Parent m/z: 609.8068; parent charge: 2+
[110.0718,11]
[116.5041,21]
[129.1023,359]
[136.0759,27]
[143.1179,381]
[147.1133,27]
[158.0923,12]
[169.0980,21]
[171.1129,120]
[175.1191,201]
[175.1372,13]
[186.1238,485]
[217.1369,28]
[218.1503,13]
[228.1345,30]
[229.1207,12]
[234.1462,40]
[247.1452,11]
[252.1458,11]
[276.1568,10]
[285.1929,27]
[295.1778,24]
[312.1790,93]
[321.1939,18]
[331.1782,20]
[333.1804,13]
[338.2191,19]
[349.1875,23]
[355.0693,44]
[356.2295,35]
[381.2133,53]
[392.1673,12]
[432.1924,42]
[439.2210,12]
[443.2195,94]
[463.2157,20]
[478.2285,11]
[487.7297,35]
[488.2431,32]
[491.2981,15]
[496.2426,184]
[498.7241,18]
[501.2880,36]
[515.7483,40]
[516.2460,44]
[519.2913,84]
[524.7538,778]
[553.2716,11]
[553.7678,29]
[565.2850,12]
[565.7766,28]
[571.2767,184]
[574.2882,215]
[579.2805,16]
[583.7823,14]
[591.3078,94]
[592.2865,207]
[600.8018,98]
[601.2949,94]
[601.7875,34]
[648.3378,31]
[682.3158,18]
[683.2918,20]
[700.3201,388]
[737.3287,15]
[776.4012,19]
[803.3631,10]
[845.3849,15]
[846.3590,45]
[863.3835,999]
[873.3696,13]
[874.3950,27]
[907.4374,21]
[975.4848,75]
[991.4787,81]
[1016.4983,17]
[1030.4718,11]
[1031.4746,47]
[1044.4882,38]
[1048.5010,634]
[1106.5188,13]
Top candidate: AVGKYEQMHR
Confidence: confident
PTMs: none
Monoisotopic mass: 1217.5975 Da
Intensity explained: 80%
Bond coverage: 9 of 9
Protein match: Two component transcriptional regulator, LytTR family (Celly_0312, F0RHN8)
Residues: 114-123
Species: Cellulophaga lytica
Observed mass: 1217.599 Da
Residues whose order the peaks leave open: none
Ion assignments: 863.3835 = y6, 524.7538 = y8²⁺, 1048.5010 = y8, 186.1238 = internal GK, 700.3201 = y5, 143.1179 = a2, 574.2882 = y9²⁺, 175.1191 = y1, 496.2426 = y7²⁺, 571.2767 = y4, 171.1129 = b2, 600.8018 = p-H2O²⁺, 601.2949 = p-NH3²⁺, 443.2195 = y3, 312.1790 = y2, 519.2913 = b5, 991.4787 = y7, 1031.4746 = y8-NH3, 846.3590 = y6-NH3, 516.2460 = y8-NH3²⁺, 432.1924 = y6²⁺, 515.7483 = y8-H2O²⁺, 1044.4882 = b9, 356.2295 = b4, 487.7297 = y7-NH3²⁺, 648.3378 = b6, 228.1345 = b3, 565.7766 = y9-NH3²⁺, 136.0759 = imm Y, 285.1929 = internal VGK, 349.1875 = internal GKY, 907.4374 = b8, 683.2918 = y5-NH3, 776.4012 = b7, 338.2191 = b4-H2O, 682.3158 = y5-H2O, 1016.4983 = a9, 491.2981 = a5, 565.2850 = y9-H2O²⁺, 158.0923 = y1-NH3, 110.0718 = imm H, 478.2285 = internal GKYE

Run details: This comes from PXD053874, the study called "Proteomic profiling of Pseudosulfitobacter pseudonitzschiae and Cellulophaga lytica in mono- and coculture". The study's record names Cellulophaga lytica and Pseudosulfitobacter pseudonitzschiae. Enzymatic digestion was performed using trypsin. Mass spectrometer: Orbitrap Exploris 480. Fragmentation method: HCD.